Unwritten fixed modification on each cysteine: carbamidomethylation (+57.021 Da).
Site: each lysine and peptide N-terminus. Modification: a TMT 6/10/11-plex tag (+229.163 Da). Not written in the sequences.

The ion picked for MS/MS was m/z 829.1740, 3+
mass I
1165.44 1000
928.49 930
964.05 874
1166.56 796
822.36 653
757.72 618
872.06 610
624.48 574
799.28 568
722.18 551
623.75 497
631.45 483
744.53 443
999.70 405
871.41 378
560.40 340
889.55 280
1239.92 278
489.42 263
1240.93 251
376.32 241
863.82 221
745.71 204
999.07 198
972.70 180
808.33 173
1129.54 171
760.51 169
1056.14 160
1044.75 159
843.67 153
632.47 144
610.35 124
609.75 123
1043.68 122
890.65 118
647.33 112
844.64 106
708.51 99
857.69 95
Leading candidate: GSCLIEKPVAEVLAALK
Conf.: confident, 99%
Modified residues: only the fixed ones; Elemental formula: C104[13C]12H200N23[15N]3O30S; Precursor mass error: +1.8 ppm; Cleavages seen: 12 of 16; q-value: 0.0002; Organism: Paratrimastix pyriformis; Observed mass: 2484.500 Da
Ion assignments: 376.32 = y1; 489.42 = y2; 560.40 = y3; 631.45 = y4; 744.53 = y5; 843.67 = y6; 972.70 = y7; 1043.68 = y8; 1239.92 = y10; 799.28 = y11^2; 863.82 = y12^2; 647.33 = b4; 760.51 = b5; 889.55 = b6; 722.18 = b9^2; 757.72 = b10^2; 822.36 = b11^2; 928.49 = b13^2; 964.05 = b14^2; 999.07 = b15^2; 871.41 = b12^2 or b6-H2O; 632.47 = y4 isotope; 745.71 = y5 isotope; 844.64 = y6 isotope; 890.65 = b6 isotope; 1240.93 = y10 isotope

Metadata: organism=Paratrimastix pyriformis. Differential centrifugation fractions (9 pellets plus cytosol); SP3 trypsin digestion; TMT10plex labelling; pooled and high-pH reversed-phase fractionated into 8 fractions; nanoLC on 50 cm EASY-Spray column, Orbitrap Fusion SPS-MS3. Sample conditions: material: cells; tmt channels: differential centrifugation subcellular fractions (LOPIT). Cleaved with trypsin. Measured on Orbitrap Fusion (CID). The fragment scans are low resolution (about ±0.5 m/z).